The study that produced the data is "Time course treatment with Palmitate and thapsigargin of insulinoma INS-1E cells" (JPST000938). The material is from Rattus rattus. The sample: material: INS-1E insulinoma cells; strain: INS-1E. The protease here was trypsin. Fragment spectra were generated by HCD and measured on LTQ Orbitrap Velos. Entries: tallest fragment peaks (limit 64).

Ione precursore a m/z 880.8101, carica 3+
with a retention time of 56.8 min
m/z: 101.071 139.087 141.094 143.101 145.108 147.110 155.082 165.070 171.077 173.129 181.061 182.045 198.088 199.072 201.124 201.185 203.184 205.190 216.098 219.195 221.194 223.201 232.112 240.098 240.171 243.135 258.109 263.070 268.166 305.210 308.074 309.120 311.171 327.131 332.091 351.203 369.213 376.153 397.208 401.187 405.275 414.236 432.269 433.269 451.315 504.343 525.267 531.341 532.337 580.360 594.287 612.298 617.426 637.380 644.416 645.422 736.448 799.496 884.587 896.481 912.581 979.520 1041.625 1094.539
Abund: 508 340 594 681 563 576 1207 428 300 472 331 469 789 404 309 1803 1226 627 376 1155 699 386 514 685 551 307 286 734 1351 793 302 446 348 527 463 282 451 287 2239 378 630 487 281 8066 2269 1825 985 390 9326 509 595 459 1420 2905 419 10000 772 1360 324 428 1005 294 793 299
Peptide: (itraq8)-QVIPGLEQSLLDM(ox)C(cam)VGEK(itraq8) (prob. 0.99)
Precursor mass error: -1.5 ppm
Share of listed intensity explained: 76%
Cleavages seen: 11 of 17
Fragment matches: 645.422 is b3, 532.337 is b2, 433.269 is b1, 637.380 is y3, 451.315 is y1, 397.208 is internal PGLE, 504.343 is a2, 617.426 is a3, 799.496 is b5, 268.166 is internal IPG, 155.082 is internal PG, 912.581 is b6, 525.267 is internal PGLEQ, 1041.625 is b7, 305.210 is tag ion, 198.088 is internal QS-18, 736.448 is y4, 263.070 is internal DM(ox), 240.098 is internal EQ-18, 405.275 is a1, 580.360 is y2, 101.071 is imm Q, 173.129 is internal SL-28, 612.298 is internal PGLEQS, 896.481 is y5, 216.098 is internal QS, 884.587 is a6, 201.124 is internal SL, 243.135 is internal LE, 308.074 is internal M(ox)C(cam), 1094.539 is y7-64, 979.520 is y6-64, 376.153 is internal LDM(ox), 258.109 is internal EQ